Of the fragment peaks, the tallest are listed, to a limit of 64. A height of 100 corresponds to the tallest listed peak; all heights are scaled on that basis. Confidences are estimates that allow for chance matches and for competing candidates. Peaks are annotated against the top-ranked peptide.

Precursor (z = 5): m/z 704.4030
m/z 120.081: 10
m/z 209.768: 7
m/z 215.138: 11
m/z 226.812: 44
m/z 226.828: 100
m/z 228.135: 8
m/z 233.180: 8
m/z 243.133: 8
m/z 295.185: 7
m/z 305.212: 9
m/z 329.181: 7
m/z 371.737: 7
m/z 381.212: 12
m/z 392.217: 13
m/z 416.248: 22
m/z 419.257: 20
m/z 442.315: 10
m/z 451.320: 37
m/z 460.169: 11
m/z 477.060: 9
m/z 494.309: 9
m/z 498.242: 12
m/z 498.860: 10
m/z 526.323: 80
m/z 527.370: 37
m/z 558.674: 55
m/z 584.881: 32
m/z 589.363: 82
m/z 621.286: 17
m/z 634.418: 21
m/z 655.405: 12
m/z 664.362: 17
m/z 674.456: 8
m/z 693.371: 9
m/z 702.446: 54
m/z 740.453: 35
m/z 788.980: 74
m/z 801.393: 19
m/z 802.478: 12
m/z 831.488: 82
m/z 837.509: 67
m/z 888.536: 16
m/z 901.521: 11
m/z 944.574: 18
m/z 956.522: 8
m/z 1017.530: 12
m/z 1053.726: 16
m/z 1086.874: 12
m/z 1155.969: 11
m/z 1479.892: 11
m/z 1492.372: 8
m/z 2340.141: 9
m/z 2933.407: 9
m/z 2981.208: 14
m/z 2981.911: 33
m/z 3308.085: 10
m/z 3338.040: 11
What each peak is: 451.320 -> y1 | 442.315 -> y2^2 | 498.860 -> y3^2 | 1053.726 -> y4 | 527.370 -> y4^2 | 584.881 -> y5^2 | 634.418 -> y6^2 | 1479.892 -> y8 | 740.453 -> y8^2 | 788.980 -> y9^2 | 526.323 -> y9^3 | 837.509 -> y10^2 | 558.674 -> y10^3 | 419.257 -> b1 | 589.363 -> b3 | 702.446 -> b4 | 831.488 -> b5 | 944.574 -> b6 | 674.456 -> a4 | 215.138 -> int(LT) | 228.135 -> int(LN) | 243.133 -> int(IE) | 329.181 -> int(NIT) | 460.169 -> int(TDDQ) | 621.286 -> int(PPPDVN[+0.9840]) | 305.212 -> cleaved tag
Sequences that fit:
1) [+304.2071]-NLGIELTDDQLNITPPPDVN[+0.9840]GLK[+304.2071]K[+304.2071] | near certain, 99%
Molecular formula: C138[13C]21H264N32[15N]6O49
Theoretical neutral mass: 3516.9861 Da
Mass error: -2.1 ppm
Bonds covered: 14 of 23
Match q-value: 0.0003

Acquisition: Proteins were subjected to digestion with trypsin. Source instrument: Orbitrap Fusion Lumos.